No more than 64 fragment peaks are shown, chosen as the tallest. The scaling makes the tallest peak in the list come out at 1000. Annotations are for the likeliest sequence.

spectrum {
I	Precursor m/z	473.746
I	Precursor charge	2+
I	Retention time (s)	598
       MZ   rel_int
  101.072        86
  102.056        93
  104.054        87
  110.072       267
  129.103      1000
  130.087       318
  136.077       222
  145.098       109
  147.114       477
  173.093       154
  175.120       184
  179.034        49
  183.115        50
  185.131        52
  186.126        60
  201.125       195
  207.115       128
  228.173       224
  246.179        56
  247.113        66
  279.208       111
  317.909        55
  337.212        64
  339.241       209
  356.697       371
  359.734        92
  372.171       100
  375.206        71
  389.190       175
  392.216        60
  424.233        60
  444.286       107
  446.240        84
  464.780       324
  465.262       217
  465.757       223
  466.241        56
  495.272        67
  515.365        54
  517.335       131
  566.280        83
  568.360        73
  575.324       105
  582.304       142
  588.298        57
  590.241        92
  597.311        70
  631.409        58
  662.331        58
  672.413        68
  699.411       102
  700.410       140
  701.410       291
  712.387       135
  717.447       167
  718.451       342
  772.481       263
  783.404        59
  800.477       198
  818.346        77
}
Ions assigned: y1 +K (147.114), y4 +SPL (444.286), y5 +M (575.324), y6 +H (712.387), y6^2 (356.697), y7^2 +A (392.216), b3 +YAH (372.171), b5 +MS (590.241), y1-H2O (129.103), y1-NH3 (130.087), y3-H2O (339.241), a2 (207.115), M immonium (104.054), H immonium (110.072), Y immonium (136.077)
Peptide: YAHMSPLK
Posterior probability: 0.99
Cleavages seen: 6 of 7
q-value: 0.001
Taxon: Acididesulfobacillus acetoxydans
Measured neutral mass: 945.477 Da
Order taken from the database: P6-L7

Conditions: Source species: Acididesulfobacillus acetoxydans. Cleaved with trypsin. The spectra come from Orbitrap Exploris 480, and fragmentation was by HCD.